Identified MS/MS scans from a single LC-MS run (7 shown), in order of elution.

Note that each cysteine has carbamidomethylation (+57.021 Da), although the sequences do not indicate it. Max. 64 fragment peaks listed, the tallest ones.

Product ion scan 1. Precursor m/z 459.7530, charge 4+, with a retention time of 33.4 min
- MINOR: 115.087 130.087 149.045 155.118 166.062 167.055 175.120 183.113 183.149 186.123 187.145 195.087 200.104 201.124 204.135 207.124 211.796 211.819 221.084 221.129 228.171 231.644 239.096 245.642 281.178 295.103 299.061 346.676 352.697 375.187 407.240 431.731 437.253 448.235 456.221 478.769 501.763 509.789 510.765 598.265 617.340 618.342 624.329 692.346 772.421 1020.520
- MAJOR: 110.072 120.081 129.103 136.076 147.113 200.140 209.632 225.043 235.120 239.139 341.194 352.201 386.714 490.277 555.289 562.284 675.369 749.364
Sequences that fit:
1. (+26)-TKPHVNIGTIGHVDHGK [85%]
2. something else [15%]
Modifications: an acetaldehyde adduct on the N-terminus; Calculated mass: 1834.9802 Da
Peak labels:
* 110.072 = immonium H
* 129.103 = y1-H2O+
* 130.087 = y1-NH3+
* 147.113 = y1+
* 186.123 = y2-H2O+
* 204.135 = y2+
* 228.171 = a2+
* 239.139 = b2-NH3+
* 245.642 = b4++
* 341.194 = y3+
* 346.676 = y6++
* 352.201 = b6++
* 375.187 = y7++
* 407.240 = internal IGHV
* 431.731 = y8++
* 437.253 = b8++
* 456.221 = y4+
* 478.769 = b9-H2O++
* 490.277 = b4+
* 501.763 = y10-H2O++
* 510.765 = y10++
* 555.289 = y5+
* 624.329 = y12++
* 692.346 = y6+
* 749.364 = y7+
* 1020.520 = y10+

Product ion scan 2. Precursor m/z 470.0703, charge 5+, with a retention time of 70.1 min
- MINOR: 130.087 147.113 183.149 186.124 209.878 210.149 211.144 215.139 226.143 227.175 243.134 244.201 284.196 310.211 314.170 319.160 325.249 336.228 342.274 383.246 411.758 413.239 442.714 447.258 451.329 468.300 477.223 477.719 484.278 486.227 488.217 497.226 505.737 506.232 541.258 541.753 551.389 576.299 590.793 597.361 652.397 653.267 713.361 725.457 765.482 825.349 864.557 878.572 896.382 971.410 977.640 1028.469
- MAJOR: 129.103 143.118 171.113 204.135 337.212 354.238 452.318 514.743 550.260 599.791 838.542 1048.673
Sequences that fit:
1. AVIEAIKLPLVVAGSGNHEKDGK with an M+1 precursor [99%]
Modifications: none; Formula: C104H177N29O32; Calculated mass: 2344.3114 Da
Peak labels:
* 129.103 = y1-H2O+
* 130.087 = y1-NH3+
* 143.118 = a2+
* 147.113 = y1+
* 171.113 = b2+
* 183.149 = internal LP-CO
* 186.124 = y2-H2O+
* 204.135 = y2+
* 211.144 = internal LP
* 215.139 = internal IE-CO
* 243.134 = internal IE
* 284.196 = b3+
* 310.211 = internal PLV
* 314.170 = internal IEA
* 319.160 = y3+
* 413.239 = b4+
* 442.714 = y8++
* 447.258 = y4+
* 468.300 = b9++
* 477.223 = y9-H2O++
* 477.719 = y9-NH3++
* 484.278 = b5+
* 486.227 = y9++
* 505.737 = y10-H2O++
* 506.232 = y10-NH3++
* 514.743 = y10++
* 541.258 = y11-H2O++
* 541.753 = y11-NH3++
* 550.260 = y11++
* 576.299 = y5+
* 590.793 = y12-H2O++
* 597.361 = b6+
* 599.791 = y12++
* 713.361 = y6+
* 725.457 = b7+
* 838.542 = b8+
* 1028.469 = y10+
* 1048.673 = b10+

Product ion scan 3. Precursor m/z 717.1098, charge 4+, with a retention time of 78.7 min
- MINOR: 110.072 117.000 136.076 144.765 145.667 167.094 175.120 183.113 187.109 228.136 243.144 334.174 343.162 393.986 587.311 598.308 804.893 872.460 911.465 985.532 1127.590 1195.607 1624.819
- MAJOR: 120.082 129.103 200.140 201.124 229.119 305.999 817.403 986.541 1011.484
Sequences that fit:
1. DLNIDMNKVNVN(deam)GGAIAIGHPIGCSGAR with an M+1 precursor [85%]
2. something else [15%]
Modifications: deamidation on N12; Formula: C119H198N38O40S2; Calculated mass: 2863.4069 Da
Peak labels:
* 110.072 = immonium H
* 175.120 = y1+
* 200.140 = internal LN-CO
* 201.124 = a2+
* 228.136 = internal LN
* 229.119 = b2+
* 243.144 = internal NK
* 343.162 = b3+
* 598.308 = y12++
* 817.403 = y8+
* 911.465 = y19++
* 1011.484 = y10+
* 1195.607 = y12+

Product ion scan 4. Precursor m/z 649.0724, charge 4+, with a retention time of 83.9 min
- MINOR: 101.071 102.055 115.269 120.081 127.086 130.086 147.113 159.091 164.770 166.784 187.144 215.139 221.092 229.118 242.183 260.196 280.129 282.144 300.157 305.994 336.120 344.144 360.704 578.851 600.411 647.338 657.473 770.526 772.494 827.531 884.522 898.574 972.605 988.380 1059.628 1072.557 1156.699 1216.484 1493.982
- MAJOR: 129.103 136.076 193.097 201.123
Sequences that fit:
1. GYDIDLYHCPSDPSSLDGLVIKK with an M+1 precursor [90%]
Modifications: only the fixed ones; Formula: C115H178N28O38S; Calculated mass: 2591.2578 Da
Peak labels:
* 129.103 = y1-H2O+
* 130.086 = y1-NH3+
* 136.076 = immonium Y
* 147.113 = y1+
* 193.097 = a2+
* 201.123 = internal SL
* 221.092 = b2+
* 229.118 = internal DI
* 336.120 = b3+
* 344.144 = internal DID
* 578.851 = y11++
* 657.473 = y6+
* 772.494 = y7+
* 972.605 = y9+
* 1059.628 = y10+
* 1072.557 = y19++
* 1156.699 = y11+

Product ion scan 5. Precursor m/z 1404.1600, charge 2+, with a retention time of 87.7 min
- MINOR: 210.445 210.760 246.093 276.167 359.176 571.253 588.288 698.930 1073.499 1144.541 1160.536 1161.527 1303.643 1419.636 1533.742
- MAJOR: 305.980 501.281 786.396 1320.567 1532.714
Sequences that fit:
1. NMITGAAQMDGAILVCSATDGPMPQTR with an M+1 precursor [90%]
Modifications: only the fixed ones; Formula: C114H192N34O40S4; Calculated mass: 2805.2918 Da
Peak labels:
* 246.093 = b2+
* 276.167 = y2+
* 359.176 = b3+
* 501.281 = y4+
* 571.253 = b6-NH3+
* 588.288 = b6+
* 786.396 = y7+
* 1073.499 = y10+
* 1160.536 = y11+
* 1320.567 = y12+
* 1419.636 = y13+
* 1532.714 = y14+

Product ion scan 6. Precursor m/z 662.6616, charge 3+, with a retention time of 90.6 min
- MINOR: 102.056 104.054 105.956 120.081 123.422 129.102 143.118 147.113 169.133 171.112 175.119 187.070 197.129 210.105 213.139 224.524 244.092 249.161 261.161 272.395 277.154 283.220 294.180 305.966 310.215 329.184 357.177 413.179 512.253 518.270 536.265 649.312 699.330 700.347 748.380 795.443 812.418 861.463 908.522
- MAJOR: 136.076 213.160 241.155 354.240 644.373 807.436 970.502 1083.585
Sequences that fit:
1. IGGEIYNSSAMIVMSHFK with an M+2 precursor [90%]
Modifications: none; Formula: C88H138N22O26S2; Calculated mass: 1982.9594 Da
Peak labels:
* 102.056 = immonium E
* 104.054 = immonium M
* 120.081 = immonium F
* 129.102 = y1-H2O+
* 136.076 = immonium Y
* 143.118 = a2+
* 147.113 = y1+
* 171.112 = b2+
* 277.154 = y2-NH3+
* 294.180 = y2+
* 357.177 = b4+
* 518.270 = y4+
* 649.312 = y5+
* 748.380 = y6+
* 861.463 = y7+

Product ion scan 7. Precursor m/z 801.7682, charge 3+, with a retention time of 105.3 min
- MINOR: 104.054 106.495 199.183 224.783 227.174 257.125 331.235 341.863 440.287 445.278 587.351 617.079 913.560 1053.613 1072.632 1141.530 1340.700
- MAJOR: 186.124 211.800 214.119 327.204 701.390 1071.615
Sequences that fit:
1. NVILLDDM(ox)IDTAGTIVNAANALK with an M+2 precursor [90%]
Modifications: oxidation on M8; Formula: C103H177N27O36S; Calculated mass: 2400.2570 Da
Peak labels:
* 104.054 = immonium M
* 186.124 = a2+
* 199.183 = internal IL-CO
* 214.119 = b2+
* 227.174 = internal IL
* 257.125 = internal NAA
* 327.204 = b3+
* 331.235 = y3+
* 440.287 = b4+
* 445.278 = y4+
* 587.351 = y6+
* 701.390 = y7+
* 913.560 = y9+
* 1053.613 = y11-H2O+
* 1071.615 = y11+

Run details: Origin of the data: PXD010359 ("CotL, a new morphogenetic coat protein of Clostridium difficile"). Derived from Clostridioides difficile 630. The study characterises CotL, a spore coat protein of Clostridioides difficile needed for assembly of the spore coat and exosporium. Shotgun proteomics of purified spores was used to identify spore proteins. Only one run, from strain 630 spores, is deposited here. Spore protein pellets in 8 M urea/100 mM NH4HCO3, sonicated, reduced (TCEP), alkylated (iodoacetamide), digested with Lys-C then trypsin, C18 desalted; nLC-1000 coupled to Q Exactive HF, DDA. Conditions of this sample: strain: 630; material: spores; extract: total spore proteins, urea 8 M. Protein digestion was performed with trypsin. Instrument and fragmentation method: Q Exactive HF, HCD.